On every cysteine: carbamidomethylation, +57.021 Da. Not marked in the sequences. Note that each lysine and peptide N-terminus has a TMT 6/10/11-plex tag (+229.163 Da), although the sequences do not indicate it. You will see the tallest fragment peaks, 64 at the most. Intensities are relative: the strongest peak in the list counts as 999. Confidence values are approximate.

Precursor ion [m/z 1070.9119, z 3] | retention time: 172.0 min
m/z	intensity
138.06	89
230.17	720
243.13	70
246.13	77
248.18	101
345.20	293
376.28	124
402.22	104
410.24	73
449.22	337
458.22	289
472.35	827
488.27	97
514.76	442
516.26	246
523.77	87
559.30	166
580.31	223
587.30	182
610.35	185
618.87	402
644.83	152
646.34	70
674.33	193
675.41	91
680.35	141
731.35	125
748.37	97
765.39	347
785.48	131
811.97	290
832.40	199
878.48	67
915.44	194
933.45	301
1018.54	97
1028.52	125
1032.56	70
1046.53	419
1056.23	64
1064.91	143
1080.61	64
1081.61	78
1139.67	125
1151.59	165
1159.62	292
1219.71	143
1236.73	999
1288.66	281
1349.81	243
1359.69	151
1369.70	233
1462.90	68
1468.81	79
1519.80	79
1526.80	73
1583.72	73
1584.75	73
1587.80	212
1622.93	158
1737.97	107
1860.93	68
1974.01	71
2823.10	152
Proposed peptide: DGNASGTTLLEALDCILPPTRPTDKP (prob. 0.99)
PTMs: only the fixed ones; Chemical formula: C133[13C]8H234N34[15N]2O46S; Intensity explained: 43%; Bonds covered: 16 of 25; Measured neutral mass: 3209.714 Da
Labelled peaks:
230.17,cleaved tag
345.20,b1
402.22,b2
488.27,a3
516.26,b3
559.30,a4
587.30,b4
610.35,y9-H2O++
646.34,a5
674.33,b5
731.35,b6
832.40,b7
915.44,b8-H2O
933.45,b8
1018.54,a9
1028.52,b9-H2O
1046.53,b9
1064.91,prec-H2O+++
1159.62,b10
1219.71,y9-H2O
1288.66,b11
1359.69,b12
1369.70,b24++
1587.80,b14
1860.93,b16
1974.01,b17

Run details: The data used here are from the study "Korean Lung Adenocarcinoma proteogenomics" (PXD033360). Source organism: Homo sapiens. Recorded for this sample: material: lung tissue; clinical group: never-smoker lung adenocarcinoma without EGFR or ALK alteration; extract: tryptic peptides, high-pH reversed-phase fraction, global proteome; fraction: 10. Proteins were subjected to digestion with trypsin. Note that the data were acquired on Q Exactive with HCD fragmentation.